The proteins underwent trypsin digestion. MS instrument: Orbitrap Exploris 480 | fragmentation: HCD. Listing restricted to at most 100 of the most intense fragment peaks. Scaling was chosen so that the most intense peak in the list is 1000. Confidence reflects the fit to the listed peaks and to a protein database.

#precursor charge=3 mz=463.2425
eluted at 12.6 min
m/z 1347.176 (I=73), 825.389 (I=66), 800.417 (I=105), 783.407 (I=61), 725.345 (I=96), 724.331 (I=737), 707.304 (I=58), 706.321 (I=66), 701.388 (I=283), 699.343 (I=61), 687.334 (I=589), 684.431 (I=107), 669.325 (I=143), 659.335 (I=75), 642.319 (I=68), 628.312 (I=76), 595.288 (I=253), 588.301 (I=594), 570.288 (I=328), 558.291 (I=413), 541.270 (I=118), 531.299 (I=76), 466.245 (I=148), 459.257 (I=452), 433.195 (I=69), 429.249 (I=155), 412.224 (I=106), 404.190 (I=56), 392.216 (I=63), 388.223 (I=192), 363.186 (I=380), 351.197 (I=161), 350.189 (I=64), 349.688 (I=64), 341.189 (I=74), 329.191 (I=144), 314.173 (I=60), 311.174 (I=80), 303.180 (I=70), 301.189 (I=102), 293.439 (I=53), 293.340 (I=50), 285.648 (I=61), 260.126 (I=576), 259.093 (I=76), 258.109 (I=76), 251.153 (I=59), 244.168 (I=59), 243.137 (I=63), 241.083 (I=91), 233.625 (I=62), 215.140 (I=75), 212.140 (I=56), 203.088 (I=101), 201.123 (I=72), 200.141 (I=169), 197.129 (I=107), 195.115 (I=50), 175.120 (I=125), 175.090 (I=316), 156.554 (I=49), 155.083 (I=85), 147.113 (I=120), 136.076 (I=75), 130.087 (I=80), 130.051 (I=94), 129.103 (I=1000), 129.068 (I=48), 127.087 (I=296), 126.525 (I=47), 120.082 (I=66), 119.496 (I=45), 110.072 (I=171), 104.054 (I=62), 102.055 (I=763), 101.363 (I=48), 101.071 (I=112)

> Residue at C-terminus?
Serine (S)

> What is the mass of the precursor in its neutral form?
A neutral mass of 1386.706 Da follows from (m/z − 1.00728) × 3.

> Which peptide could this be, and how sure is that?
KTAQEELEAKPGS
Reliability: 99%

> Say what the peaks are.
101.071 imm(Q), 102.055 imm(E), 212.140 b2-H2O, 260.126 y3, 285.648 y6-H2O^2+, 301.189 b3, 314.173 LEA internal, 351.197 y7^2+, 363.186 y10^3+, 388.223 y4, 412.224 b4-NH3, 429.249 b4, 459.257 y5, 541.270 b5-NH3, 558.291 b5, 570.288 y6-H2O, 588.301 y6, 669.325 b6-H2O, 687.334 b6, 701.388 y7, 800.417 b7